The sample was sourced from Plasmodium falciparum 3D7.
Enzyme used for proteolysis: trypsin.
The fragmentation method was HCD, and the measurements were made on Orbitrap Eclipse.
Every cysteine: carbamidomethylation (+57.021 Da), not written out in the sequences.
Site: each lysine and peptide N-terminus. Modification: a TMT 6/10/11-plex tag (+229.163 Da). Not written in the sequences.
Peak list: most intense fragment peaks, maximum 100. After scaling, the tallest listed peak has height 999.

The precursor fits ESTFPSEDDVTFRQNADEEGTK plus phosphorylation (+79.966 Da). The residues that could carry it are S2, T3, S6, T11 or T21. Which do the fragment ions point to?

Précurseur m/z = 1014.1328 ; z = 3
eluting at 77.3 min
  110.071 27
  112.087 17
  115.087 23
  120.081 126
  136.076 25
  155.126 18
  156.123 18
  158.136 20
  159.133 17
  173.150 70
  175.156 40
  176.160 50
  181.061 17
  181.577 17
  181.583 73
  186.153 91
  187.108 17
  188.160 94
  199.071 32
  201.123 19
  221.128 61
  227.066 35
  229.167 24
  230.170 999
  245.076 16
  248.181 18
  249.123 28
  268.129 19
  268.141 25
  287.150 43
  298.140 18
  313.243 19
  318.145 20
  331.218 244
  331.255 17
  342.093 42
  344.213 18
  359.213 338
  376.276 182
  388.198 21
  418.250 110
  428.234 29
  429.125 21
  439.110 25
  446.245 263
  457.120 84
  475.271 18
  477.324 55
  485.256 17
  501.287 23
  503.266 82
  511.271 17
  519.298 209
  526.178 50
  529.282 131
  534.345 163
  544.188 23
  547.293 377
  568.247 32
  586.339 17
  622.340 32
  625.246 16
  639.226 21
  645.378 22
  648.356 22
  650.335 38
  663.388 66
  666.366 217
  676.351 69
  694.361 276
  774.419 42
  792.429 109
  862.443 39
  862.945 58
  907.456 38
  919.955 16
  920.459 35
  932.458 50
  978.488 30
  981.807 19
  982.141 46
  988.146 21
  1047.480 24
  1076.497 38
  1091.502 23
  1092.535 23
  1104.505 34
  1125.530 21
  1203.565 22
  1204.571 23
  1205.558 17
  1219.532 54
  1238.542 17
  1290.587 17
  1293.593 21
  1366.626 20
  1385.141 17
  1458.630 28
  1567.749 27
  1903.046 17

Answer: S6 (ESTFPS[Phospho]EDDVTFRQNADEEGTK). S6 fits b3+ at 547.293 and b4+ at 694.361; the alternative, T3, fails to. The observation of b2+ at 446.245, b3+ at 547.293 and b4+ at 694.361 is consistent with S6 and inconsistent with S2. The fragment evidence, y13++ at 862.443 and y14++ at 919.955, agrees with S6 but not with T11.

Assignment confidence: secure, 99%
Ions assigned: {"112.087": "imm(R-NH3)", "120.081": "imm(F)", "201.123": "internal VT", "221.128": "internal TF-CO", "227.066": "internal ED-H2O", "230.170": "tag ion", "245.076": "internal ED", "249.123": "internal TF", "331.218": "a1+", "359.213": "b1+", "376.276": "y1+", "418.250": "a2+", "428.234": "b2-H2O+", "446.245": "b2+", "477.324": "y2+", "519.298": "a3+", "529.282": "b3-H2O+", "534.345": "y3+", "547.293": "b3+", "645.378": "y4-H2O+", "663.388": "y4+", "666.366": "a4+", "676.351": "b4-H2O+", "694.361": "b4+", "774.419": "y5-H2O+", "792.429": "y5+", "862.443": "y13++", "862.945": "y13++ M+1", "907.456": "y6+", "919.955": "y14++", "920.459": "y14++ M+1", "978.488": "y7+", "1076.497": "y17-H3PO4++", "1092.535": "y8+", "1104.505": "b8-H3PO4+", "1203.565": "y9-NH3+", "1204.571": "y9-NH3+ M+1", "1219.532": "b9-H3PO4+", "1238.542": "y19-H2O++"}